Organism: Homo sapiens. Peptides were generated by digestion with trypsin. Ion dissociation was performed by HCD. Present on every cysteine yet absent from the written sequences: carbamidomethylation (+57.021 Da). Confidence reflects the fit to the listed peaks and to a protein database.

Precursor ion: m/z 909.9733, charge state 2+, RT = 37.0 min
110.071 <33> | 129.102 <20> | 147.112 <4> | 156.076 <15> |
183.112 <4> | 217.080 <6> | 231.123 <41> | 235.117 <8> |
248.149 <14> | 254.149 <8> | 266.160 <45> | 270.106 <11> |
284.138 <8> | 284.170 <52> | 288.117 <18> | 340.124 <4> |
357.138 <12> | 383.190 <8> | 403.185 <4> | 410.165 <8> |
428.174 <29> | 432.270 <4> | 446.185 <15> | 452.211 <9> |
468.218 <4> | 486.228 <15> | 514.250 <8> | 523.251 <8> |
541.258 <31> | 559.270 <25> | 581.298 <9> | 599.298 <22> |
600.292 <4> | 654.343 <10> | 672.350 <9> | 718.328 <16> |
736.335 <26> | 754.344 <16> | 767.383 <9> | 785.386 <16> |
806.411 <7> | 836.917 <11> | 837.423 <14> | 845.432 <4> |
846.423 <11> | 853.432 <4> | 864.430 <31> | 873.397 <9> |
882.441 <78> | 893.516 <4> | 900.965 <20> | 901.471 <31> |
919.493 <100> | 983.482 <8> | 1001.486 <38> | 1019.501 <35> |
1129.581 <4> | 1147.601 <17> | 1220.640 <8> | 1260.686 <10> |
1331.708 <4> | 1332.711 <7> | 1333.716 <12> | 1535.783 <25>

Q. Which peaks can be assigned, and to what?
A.
147.11  y1+
284.17  y2+
486.23  y4+
785.39  y6+
882.44  y7+
1019.50  y8+
1147.60  y9+
1260.69  y10+
1331.71  y11+
853.43  y15++
559.27  b6+
672.35  b7+
1220.64  b11+
1333.72  b12+
1535.78  b14+
836.92  b15++
129.10  y1-H2O+
266.16  y2-H2O+
468.22  y4-H2O+
581.30  y5-H2O+
767.38  y6-H2O+
864.43  y7-H2O+
1001.49  y8-H2O+
1129.58  y9-H2O+
183.11  b2-H2O+
254.15  b3-H2O+
541.26  b6-H2O+
654.34  b7-H2O+
919.49  b9-H2O+
900.97  precursor-H2O++
901.47  precursor-NH3++
217.08  internal SE
235.12  internal HP
270.11  internal ASE-H2O
284.14  internal PW
288.12  internal ASE
340.12  internal SDH
736.34  internal PWLSDH
110.07  imm H
837.42  b15++ iso1

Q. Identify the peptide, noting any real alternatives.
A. ISASEALKHPWLSDHK
Reliability: 99%

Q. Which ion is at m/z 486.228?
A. The identity of the m/z 486.228 peak is y4+: the last 4 residues (SDHK), charge 1+.

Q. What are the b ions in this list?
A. b6, b7, b11, b12, b14 and b15.

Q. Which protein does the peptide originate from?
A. Myosin light chain kinase family member 4 (MYLK4, Q86YV6), residues 350 to 365.

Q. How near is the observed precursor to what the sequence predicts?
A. The deviation from the calculated m/z of 909.9785 is -5.7 ppm.